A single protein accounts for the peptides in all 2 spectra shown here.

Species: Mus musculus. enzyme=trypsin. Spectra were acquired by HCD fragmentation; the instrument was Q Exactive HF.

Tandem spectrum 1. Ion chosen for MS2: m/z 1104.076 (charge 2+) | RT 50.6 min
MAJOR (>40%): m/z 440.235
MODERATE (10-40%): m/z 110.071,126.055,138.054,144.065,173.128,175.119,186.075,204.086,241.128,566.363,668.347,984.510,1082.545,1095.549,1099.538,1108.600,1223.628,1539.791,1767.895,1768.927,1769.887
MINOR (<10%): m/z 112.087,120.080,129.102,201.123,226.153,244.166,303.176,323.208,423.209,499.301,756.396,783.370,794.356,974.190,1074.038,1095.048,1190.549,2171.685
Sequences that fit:
  TRLQQELDDLLVDLDHQR: 99%
Peak assignments: 110.07 (Imm-H); 112.09 (Imm-R-NH3); 175.12 (y1); 241.13 (b2-NH3); 303.18 (y2); 423.21 (y3-NH3); 440.24 (y3); 499.30 (b4); 668.35 (y5); 756.40 (b6); 783.37 (y6); 984.51 (b8); 1095.05 (p-H2O++); 1095.55 (p-NH3++); 1099.54 (b9); 1108.60 (y9); 1223.63 (y10); 1539.79 (b13); 1767.90 (b15)

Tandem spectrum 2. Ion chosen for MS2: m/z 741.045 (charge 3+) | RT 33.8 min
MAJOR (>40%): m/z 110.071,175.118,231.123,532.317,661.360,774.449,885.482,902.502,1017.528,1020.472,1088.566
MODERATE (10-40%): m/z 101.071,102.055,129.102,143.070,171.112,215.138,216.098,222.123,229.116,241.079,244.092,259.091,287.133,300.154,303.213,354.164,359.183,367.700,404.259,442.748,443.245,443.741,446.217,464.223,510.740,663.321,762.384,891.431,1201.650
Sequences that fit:
  (-17.03)-QKHSQAVEELADQLEQTKR: 99%
Peak assignments: 101.07 (Imm-Q); 102.06 (Imm-E); 110.07 (Imm-H); 171.11 (AV internal); 175.12 (y1); 216.10 (SQ internal); 222.12 (b2-H2O); 229.12 (VE internal); 241.08 (EE-H2O internal); 244.09 (DQ internal); 259.09 (EE internal); 287.13 (SQA internal); 300.15 (AVE internal); 303.21 (y2); 359.18 (b3-H2O); 404.26 (y3); 442.75 (y7-H2O++); 443.25 (y7-NH3++); 446.22 (b8++); 464.22 (b4); 510.74 (b9++); 532.32 (y4); 661.36 (y5); 663.32 (b6); 762.38 (b7); 774.45 (y6); 885.48 (y7-NH3); 891.43 (b8); 902.50 (y7); 1017.53 (y8); 1020.47 (b9); 1088.57 (y9); 1201.65 (y10)

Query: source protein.
Myosin-9 (Myh9, Q8VDD5).